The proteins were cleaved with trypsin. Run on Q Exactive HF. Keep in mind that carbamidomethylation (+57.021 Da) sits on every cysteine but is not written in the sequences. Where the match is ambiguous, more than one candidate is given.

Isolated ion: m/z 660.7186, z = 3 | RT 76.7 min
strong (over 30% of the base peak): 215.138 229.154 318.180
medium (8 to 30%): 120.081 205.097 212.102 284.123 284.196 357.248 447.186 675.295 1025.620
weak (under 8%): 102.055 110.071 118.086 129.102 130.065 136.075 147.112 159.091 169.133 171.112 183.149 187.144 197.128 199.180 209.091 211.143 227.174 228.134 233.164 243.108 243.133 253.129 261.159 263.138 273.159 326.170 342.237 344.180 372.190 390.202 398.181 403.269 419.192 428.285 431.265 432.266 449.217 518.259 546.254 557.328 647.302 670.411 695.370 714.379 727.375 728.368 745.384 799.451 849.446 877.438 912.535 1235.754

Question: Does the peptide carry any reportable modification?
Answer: Modifications to report: none.

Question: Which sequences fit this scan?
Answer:
1. EIFLNQPILLELEAPLK | 99%

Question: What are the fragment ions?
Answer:
a2	215.14
immonium F	120.08
y3	357.25
y9	1025.62
internal PI-CO	183.15
y4	428.29
y8	912.54
y7	799.45
y6	670.41
b2	243.13
b6	745.38
y1	147.11
a1	102.06
internal PI	211.14
y5	557.33
internal IL-CO	199.18
internal IF-CO	233.16
y11	1235.75
internal LN	228.13
y1-H2O	129.10
b6-H2O	727.38
internal IL	227.17
b3-H2O	372.19
internal IF	261.16
internal NQ	243.11
b3	390.20

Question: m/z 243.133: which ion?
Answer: The peak at m/z 243.133 belongs to b2, i.e. the first 2 residues (EI), charge 1+.

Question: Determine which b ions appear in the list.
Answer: b2, b3 and b6.

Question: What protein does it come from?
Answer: Serine/threonine-protein phosphatase (LOC116287582, A0A6P8HBS2, Actinia tenebrosa), residues 43 to 59.

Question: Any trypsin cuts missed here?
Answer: Missed cleavages: none.